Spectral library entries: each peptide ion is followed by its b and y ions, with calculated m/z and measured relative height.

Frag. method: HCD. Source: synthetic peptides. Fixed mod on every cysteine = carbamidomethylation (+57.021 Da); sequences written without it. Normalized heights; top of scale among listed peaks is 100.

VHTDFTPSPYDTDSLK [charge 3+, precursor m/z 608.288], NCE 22
147.113	3	y1
237.135	6	b2
351.166	4	b6^2
399.693	6	b7^2
421.201	2	y7^2
443.209	14	b8^2
453.209	2	b4
469.727	100	y8^2
491.735	1	b9^2
513.243	2	y9^2
561.769	53	y10^2
563.304	2	y5
600.278	12	b5
612.293	1	y11^2
678.330	12	y6
701.325	48	b6
841.394	16	y7
885.410	25	b8
938.447	65	y8
1025.479	9	y9
1122.531	12	y10

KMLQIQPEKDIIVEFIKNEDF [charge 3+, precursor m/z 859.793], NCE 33
166.086	31	y1
260.143	10	b2
281.113	13	y2
371.718	3	b6^2
410.156	1	y3
501.285	13	b4
524.199	6	y4
606.326	100	b10^2
614.369	30	b5
652.294	61	y5
662.868	36	b11^2
719.410	10	b12^2
742.428	56	b6
765.378	20	y6
768.945	4	b13^2
805.427	3	y13^2
833.466	4	b14^2
907.000	7	b15^2
912.446	17	y7
918.475	1	y15^2
963.542	3	b16^2
968.523	17	b8
1041.489	16	y8
1096.618	3	b9
1140.557	14	y9
1206.646	1	b20^2
1211.645	10	b10
1253.641	6	y10
1324.729	3	b11

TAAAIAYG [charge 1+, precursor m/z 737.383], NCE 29
173.092	7	b2
239.103	12	y2
244.129	18	b3
310.140	6	y3
315.166	100	b4
423.224	12	y4
428.250	85	b5
494.261	3	y5
499.287	98	b6
662.351	43	b7

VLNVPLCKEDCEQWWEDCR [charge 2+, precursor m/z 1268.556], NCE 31
175.119	6	y1
213.160	27	b2
327.203	100	b3
335.150	67	y2
426.271	14	b4
450.177	14	y3
523.324	3	b5
579.219	14	y4
636.408	2	b6
765.298	23	y5
796.439	2	b7
870.841	2	y12^2
950.856	10	y13^2
951.378	25	y6
1007.398	2	y14^2
1053.576	3	b9
1055.924	63	y15^2
1079.436	10	y7
1105.459	12	y16^2
1162.480	7	y17^2
1168.603	6	b10
1208.479	4	y8
1219.022	2	y18^2
1368.510	13	y9
1457.676	2	b12
1483.536	11	y10
1585.735	1	b13
1612.579	12	y11
1740.674	7	y12
1900.705	4	y13

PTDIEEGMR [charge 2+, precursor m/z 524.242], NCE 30
175.119	22	y1
199.108	28	b2
311.137	2	y5^2
314.135	36	b3
363.181	15	y3
427.219	6	b4
492.223	19	y4
621.266	46	y5
734.350	38	y6
849.377	93	y7
950.425	100	y8

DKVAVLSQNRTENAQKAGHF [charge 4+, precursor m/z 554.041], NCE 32
166.086	39	y1
244.129	57	b2
280.153	2	y5^2
303.145	9	y2
343.198	41	b3
360.167	11	y3
379.701	2	y7^2
414.235	9	b4
431.204	22	y4
436.722	4	y8^2
501.244	7	y9^2
513.303	11	b5
529.926	15	y14^3
559.299	24	y5
567.620	41	y15^3
600.643	26	y16^3
624.322	37	y17^3
626.387	4	b6
657.345	15	y18^3
671.360	9	b12^2
683.359	4	b19^3
686.839	15	y12^2
687.357	17	y6
728.381	7	b13^2
750.869	17	y13^2
758.394	4	y7
763.900	7	b14^2
794.385	98	y14^2
827.929	4	b15^2
850.927	100	y15^2
900.461	33	y16^2
935.980	15	y17^2

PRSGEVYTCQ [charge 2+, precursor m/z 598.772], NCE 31
147.076	63	y1
254.161	7	b2
307.107	100	y2
395.198	9	b7^2
408.155	22	y3
445.722	14	b8^2
527.257	30	b5
571.218	7	y4
626.326	56	b6
789.389	82	b7
890.437	48	b8
1050.467	20	b9

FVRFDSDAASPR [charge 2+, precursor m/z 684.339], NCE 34
175.119	20	y1
247.144	16	b2
272.172	20	y2
359.204	7	y3
403.245	18	b3
430.241	6	y4
434.203	4	b7^2
469.722	5	b8^2
501.278	100	y5
548.757	1	b10^2
550.314	2	b4
561.270	9	y10^2
610.805	5	y11^2
616.305	5	y6
665.341	40	b5
703.337	45	y7
752.373	2	b6
818.364	16	y8
867.400	63	b7
938.437	12	b8
965.432	32	y9
1009.474	13	b9
1096.506	19	b10
1193.559	2	b11

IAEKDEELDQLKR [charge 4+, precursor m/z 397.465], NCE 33
175.119	78	y1
185.128	12	b2
208.653	5	y3^2
272.682	13	y4^2
303.214	56	y2
330.195	25	y5^2
386.737	29	y6^2
408.193	2	b7^2
416.298	71	y3
425.230	29	y10^3
451.259	15	y7^2
468.244	6	y11^3
491.923	26	y12^3
515.780	15	y8^2
544.357	85	y4
557.293	1	b5
573.293	54	y9^2
637.341	52	y10^2
659.383	100	y5
701.862	4	y11^2
772.468	35	y6
815.378	5	b7
901.510	20	y7
1030.553	10	y8
1145.580	15	y9

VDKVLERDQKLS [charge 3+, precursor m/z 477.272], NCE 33
106.050	27	y1
215.103	45	b2
219.134	35	y2
343.198	40	b3
347.229	11	y3
373.711	4	y6^2
420.751	1	b7^2
442.266	73	b4
475.287	13	y4
478.264	13	b8^2
494.775	48	y8^2
544.309	73	y9^2
555.350	2	b5
606.341	50	b10^2
608.356	91	y10^2
662.883	10	b11^2
665.870	100	y11^2
746.416	7	y6
875.458	12	y7
988.542	36	y8
1083.579	3	b9
1087.611	19	y9

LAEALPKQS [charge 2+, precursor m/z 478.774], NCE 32
106.050	11	y1
185.128	44	b2
230.132	3	y4^2
234.108	16	y2
314.171	17	b3
362.203	11	y3
385.208	12	b4
459.256	100	y4
572.340	15	y5
643.377	13	y6
772.420	14	y7
843.457	14	y8

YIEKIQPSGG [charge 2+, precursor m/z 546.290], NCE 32
133.061	19	y2
220.093	21	y3
277.155	36	b2
317.146	89	y4
388.221	2	b6^2
406.197	14	b3
436.747	3	b7^2
445.204	15	y5
534.292	8	b4
558.288	3	y6
647.376	22	b5
686.383	18	y7
775.435	38	b6
815.426	100	y8
928.510	16	y9
959.520	3	b8

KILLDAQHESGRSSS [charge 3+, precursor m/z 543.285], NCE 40
106.050	7	y1
193.082	5	y2
242.186	14	b2
355.270	7	b3
423.689	79	y8^2
436.215	5	y4
468.354	2	b4
487.718	5	y9^2
493.237	24	y5
523.237	31	y10^2
580.269	100	y6
580.750	43	y11^2
583.381	7	b5
637.292	43	y12^2
654.419	5	b6
693.834	57	y13^2
709.311	98	y7
750.376	12	y14^2
782.477	5	b7
846.370	83	y8
974.429	17	y9
1045.466	14	y10
1160.493	21	y11
1273.577	2	y12